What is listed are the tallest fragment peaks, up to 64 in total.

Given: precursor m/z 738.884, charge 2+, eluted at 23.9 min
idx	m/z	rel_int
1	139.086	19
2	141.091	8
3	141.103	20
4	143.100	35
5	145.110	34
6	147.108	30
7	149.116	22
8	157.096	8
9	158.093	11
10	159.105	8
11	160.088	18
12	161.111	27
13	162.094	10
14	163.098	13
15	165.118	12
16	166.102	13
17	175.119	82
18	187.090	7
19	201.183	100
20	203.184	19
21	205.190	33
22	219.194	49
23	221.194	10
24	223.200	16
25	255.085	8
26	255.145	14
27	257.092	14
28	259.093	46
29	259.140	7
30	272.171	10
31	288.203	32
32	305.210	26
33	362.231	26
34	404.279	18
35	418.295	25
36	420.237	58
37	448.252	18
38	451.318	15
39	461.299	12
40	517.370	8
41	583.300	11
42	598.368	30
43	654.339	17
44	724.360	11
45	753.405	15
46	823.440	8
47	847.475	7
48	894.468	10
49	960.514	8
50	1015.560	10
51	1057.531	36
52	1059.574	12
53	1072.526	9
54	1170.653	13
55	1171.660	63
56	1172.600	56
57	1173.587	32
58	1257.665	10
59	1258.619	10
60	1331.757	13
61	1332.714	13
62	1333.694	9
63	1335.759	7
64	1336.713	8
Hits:
- [+304.2054]-DYAVFETATR, confident
Mods: an iTRAQ 8-plex tag on the N-terminus
Formula: C59[13C]7H101N16[15N]O21
Calculated monoisotopic mass: 1475.7563 Da
Matched intensity: 23%
Cleavages seen: 6 of 9
Organism: Acanthochromis polyacanthus
Neutral mass: 1475.753 Da
Assigned peaks:
m/z 158.09: y1-NH3
m/z 175.12: y1
m/z 259.14: y2-NH3
m/z 305.21: cleaved tag
m/z 420.24: b1
m/z 448.25: y4
m/z 583.30: b2
m/z 654.34: b3
m/z 724.36: y6
m/z 753.41: b4
m/z 823.44: y7
m/z 894.47: y8
m/z 1057.53: y9

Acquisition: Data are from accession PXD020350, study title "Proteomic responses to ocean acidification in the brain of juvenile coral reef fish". Organism: Acanthochromis polyacanthus. Whole brain proteins from AllPrep flow-through, acetone precipitated, urea lysis, trypsin digestion, Sep-Pak desalting, iTRAQ 8-plex labelling of pooled samples, SCX fractionation into 15 fractions, nanoLC-MS/MS on Q Exactive HF, positive mode, top-10 HCD, three technical replicates. Sample conditions: material: whole brain; time: juvenile, 5 weeks old; extract: protein, tryptic peptides, SCX fractionated; mixed channels: control and elevated CO2 (short-term, long-term, inter-generational) for sensitive and tolerant parental phenotypes. Enzyme used for proteolysis: trypsin. Data were collected on Q Exactive HF.